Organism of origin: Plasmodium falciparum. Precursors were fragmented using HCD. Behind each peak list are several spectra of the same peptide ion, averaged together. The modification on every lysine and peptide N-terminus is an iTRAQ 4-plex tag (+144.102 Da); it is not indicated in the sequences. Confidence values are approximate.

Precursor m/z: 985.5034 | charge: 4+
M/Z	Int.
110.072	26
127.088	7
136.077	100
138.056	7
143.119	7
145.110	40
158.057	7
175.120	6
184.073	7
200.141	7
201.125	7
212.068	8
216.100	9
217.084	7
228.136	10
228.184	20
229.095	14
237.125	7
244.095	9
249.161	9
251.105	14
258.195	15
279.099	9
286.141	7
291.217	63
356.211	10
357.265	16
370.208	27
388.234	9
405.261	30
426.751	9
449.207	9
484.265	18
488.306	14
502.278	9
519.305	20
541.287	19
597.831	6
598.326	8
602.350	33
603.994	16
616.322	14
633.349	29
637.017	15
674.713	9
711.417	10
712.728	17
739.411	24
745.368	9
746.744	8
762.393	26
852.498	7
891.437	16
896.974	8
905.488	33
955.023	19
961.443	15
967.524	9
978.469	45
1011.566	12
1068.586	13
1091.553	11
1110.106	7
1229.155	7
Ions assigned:
m/z 136.08: imm(Y)
m/z 291.22: y1
m/z 978.47: y7
m/z 145.11: whole tag
m/z 602.35: b4
m/z 905.49: b13(2+)
m/z 405.26: y2
m/z 633.35: y4
m/z 370.21: b5(2+)
m/z 110.07: imm(H)
m/z 762.39: y5
m/z 739.41: b5
m/z 519.31: y3
m/z 955.02: b14(2+)
m/z 541.29: b8(2+)
m/z 484.27: b7(2+)
m/z 712.73: b16(3+)
m/z 891.44: y6
m/z 357.27: b2
m/z 603.99: b13(3+)
m/z 637.02: b14(3+)
m/z 961.44: y7-NH3
m/z 258.20: b1
m/z 616.32: y4-NH3
m/z 251.11: internal-DY-CO
m/z 229.10: internal-NN
m/z 488.31: b3
m/z 1068.59: b16(2+)
m/z 1011.57: b15(2+)
m/z 1091.55: y8
m/z 711.42: a5
m/z 228.14: internal-NI
m/z 388.23: y2-NH3
m/z 216.10: internal-NT
m/z 502.28: y3-NH3
m/z 244.10: internal-EN
m/z 279.10: internal-DY
m/z 674.71: b15(3+)
m/z 967.52: b7
m/z 426.75: b6(2+)
m/z 449.21: internal-YGID
m/z 745.37: y5-NH3
m/z 598.33: b9(2+) iso1
m/z 896.97: b13-NH3(2+)
m/z 217.08: internal-SE
m/z 852.50: b6
m/z 201.13: internal-LS
m/z 200.14: internal-NI-CO
m/z 1110.11: b17-H2O(2+)
m/z 286.14: internal-GID
m/z 1229.16: b19(2+)
m/z 597.83: b9(2+)
Shortlist:
- IVMNHIDNINNKDVLNTYGIDYLSEENNNK, probability 99%
PTMs: only the fixed ones | Elemental formula: C162[13C]9H272N45[15N]3O56S | Calculated monoisotopic mass: 3937.9846 Da | Bonds covered: 22 of 29